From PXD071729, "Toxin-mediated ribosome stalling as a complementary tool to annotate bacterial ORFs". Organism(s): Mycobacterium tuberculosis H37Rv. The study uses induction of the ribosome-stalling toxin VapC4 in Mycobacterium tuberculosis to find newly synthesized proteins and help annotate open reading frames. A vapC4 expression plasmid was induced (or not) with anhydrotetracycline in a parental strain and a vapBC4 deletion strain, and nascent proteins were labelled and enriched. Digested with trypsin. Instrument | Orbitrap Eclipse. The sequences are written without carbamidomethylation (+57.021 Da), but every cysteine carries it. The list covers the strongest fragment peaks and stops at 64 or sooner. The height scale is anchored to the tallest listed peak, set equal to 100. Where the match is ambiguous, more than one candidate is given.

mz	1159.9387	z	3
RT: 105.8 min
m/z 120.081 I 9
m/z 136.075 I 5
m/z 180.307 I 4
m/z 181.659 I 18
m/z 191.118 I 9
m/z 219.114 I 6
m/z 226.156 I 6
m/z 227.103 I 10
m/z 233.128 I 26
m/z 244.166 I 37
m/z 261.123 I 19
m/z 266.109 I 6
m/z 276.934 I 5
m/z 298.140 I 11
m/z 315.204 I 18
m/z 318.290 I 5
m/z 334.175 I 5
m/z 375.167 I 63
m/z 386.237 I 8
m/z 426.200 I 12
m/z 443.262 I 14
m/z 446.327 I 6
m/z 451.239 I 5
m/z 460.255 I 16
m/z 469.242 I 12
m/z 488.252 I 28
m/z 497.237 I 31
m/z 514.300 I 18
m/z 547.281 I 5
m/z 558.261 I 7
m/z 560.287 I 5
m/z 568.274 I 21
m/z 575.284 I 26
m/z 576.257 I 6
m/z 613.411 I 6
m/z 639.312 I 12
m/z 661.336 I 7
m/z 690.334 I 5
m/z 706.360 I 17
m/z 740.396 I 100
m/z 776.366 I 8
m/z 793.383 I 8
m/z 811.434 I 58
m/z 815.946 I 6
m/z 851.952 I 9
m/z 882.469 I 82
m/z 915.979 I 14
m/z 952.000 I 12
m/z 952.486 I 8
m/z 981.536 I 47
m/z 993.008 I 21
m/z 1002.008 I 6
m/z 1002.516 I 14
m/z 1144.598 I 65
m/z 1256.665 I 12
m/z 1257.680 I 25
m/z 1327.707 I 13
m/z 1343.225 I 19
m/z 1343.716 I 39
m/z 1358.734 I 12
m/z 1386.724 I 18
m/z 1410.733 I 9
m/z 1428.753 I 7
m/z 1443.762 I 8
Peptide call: FAPYNLSPTAIRPSYGLAEATLYVAAPEAGAAPK
ID confidence: 90%
PTMs: none
Chemical formula: C161H245N39O47
Protein match: Long-chain-fatty-acid--AMP ligase FadD26 (fadD26, P9WQ43)
Measured neutral mass: 3476.794 Da
Marked peaks:
m/z 120.081 I 9 [imm F]
m/z 136.075 I 5 [imm Y]
m/z 180.307 I 4 [unknown]
m/z 181.659 I 18 [unknown]
m/z 191.118 I 9 [a2]
m/z 219.114 I 6 [b2]
m/z 226.156 I 6 [y2-H2O]
m/z 227.103 I 10 [int. PE]
m/z 233.128 I 26 [int. PY-CO]
m/z 244.166 I 37 [y2]
m/z 261.123 I 19 [int. PY]
m/z 266.109 I 6 [unknown]
m/z 276.934 I 5 [unknown]
m/z 298.140 I 11 [int. APE]
m/z 315.204 I 18 [y3]
m/z 318.290 I 5 [unknown]
m/z 334.175 I 5 [int. YGL]
m/z 375.167 I 63 [int. PYN]
m/z 386.237 I 8 [y4]
m/z 426.200 I 12 [int. PEAGA]
m/z 443.262 I 14 [y5]
m/z 446.327 I 6 [unknown]
m/z 451.239 I 5 [unknown]
m/z 460.255 I 16 [unknown]
m/z 469.242 I 12 [unknown]
m/z 488.252 I 28 [int. PYNL]
m/z 497.237 I 31 [int. PEAGAA]
m/z 514.300 I 18 [y6]
m/z 547.281 I 5 [unknown]
m/z 558.261 I 7 [unknown]
m/z 560.287 I 5 [unknown]
m/z 568.274 I 21 [unknown]
m/z 575.284 I 26 [int. PYNLS]
m/z 576.257 I 6 [unknown]
m/z 613.411 I 6 [unknown]
m/z 639.312 I 12 [unknown]
m/z 661.336 I 7 [unknown]
m/z 690.334 I 5 [unknown]
m/z 706.360 I 17 [b6]
m/z 740.396 I 100 [y8]
m/z 776.366 I 8 [b7-NH3]
m/z 793.383 I 8 [b7]
m/z 811.434 I 58 [y9]
m/z 815.946 I 6 [unknown]
m/z 851.952 I 9 [unknown]
m/z 882.469 I 82 [y10]
m/z 915.979 I 14 [b17-H2O++]
m/z 952.000 I 12 [b18-NH3++]
m/z 952.486 I 8 [unknown]
m/z 981.536 I 47 [y11]
m/z 993.008 I 21 [unknown]
m/z 1002.008 I 6 [unknown]
m/z 1002.516 I 14 [unknown]
m/z 1144.598 I 65 [y12]
m/z 1256.665 I 12 [unknown]
m/z 1257.680 I 25 [y13]
m/z 1327.707 I 13 [unknown]
m/z 1343.225 I 19 [y27++]
m/z 1343.716 I 39 [y27++ isotope]
m/z 1358.734 I 12 [y14]
m/z 1386.724 I 18 [y28++]
m/z 1410.733 I 9 [unknown]
m/z 1428.753 I 7 [b13]
m/z 1443.762 I 8 [unknown]